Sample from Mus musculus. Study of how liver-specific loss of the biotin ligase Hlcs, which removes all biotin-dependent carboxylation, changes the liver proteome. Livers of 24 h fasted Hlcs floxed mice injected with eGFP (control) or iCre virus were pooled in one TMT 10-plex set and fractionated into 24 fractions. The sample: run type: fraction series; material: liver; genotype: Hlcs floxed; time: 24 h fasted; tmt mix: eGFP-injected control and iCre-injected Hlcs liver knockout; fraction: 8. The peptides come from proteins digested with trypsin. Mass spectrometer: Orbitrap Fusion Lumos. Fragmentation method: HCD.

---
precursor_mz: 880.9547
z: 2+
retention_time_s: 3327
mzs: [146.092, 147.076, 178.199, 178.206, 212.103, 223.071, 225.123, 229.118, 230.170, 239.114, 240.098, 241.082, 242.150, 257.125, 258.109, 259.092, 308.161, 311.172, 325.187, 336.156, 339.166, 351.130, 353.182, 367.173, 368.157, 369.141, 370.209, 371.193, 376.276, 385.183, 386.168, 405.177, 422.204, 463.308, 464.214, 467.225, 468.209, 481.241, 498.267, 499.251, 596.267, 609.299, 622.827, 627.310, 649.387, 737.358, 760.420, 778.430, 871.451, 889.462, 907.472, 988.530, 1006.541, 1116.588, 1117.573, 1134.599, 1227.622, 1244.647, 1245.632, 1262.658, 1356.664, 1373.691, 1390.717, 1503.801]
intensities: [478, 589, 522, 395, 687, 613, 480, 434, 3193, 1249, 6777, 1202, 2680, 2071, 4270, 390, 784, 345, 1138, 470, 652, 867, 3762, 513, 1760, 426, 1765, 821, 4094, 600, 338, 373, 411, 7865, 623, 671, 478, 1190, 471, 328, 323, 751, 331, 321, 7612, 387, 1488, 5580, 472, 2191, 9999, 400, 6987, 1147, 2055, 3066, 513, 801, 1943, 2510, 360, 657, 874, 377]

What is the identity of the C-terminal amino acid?
That is lysine (K).

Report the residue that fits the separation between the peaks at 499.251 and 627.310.
The gap amounts to 128.059; the matching residue is glutamine (Q) at residue mass 128.059.

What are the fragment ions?
376.276 [y1], 463.308 [y2], 649.387 [y3], 778.430 [y4], 907.472 [y5], 1006.541 [y6], 1134.599 [y7], 1262.658 [y8], 1390.717 [y9], 1503.801 [y10], 258.109 [b2], 371.193 [b3], 499.251 [b4], 627.310 [b5], 760.420 [y4-H2O], 889.462 [y5-H2O], 988.530 [y6-H2O], 1116.588 [y7-H2O], 1117.573 [y7-NH3], 1244.647 [y8-H2O], 1245.632 [y8-NH3], 622.827 [y8-H2O 2+], 1373.691 [y9-NH3], 240.098 [b2-H2O], 241.082 [b2-NH3], 353.182 [b3-H2O], 481.241 [b4-H2O], 609.299 [b5-H2O], 737.358 [b6-H2O], 229.118 [int(VE)], 242.150 [int(QL)], 257.125 [int(QQ)], 259.092 [int(EE)], 370.209 [int(QLQ)], 385.183 [int(QQQ)], 498.267 [int(QLQQ)], 230.170 [cleaved tag]

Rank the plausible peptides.
* EQLQQQVEEWSK[TMT6plex], near certain

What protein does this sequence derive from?
Transport and Golgi organization protein 1 homolog (Mia3, Q8BI84), residues 1388 to 1399.

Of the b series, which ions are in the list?
b2, b3, b4 and b5.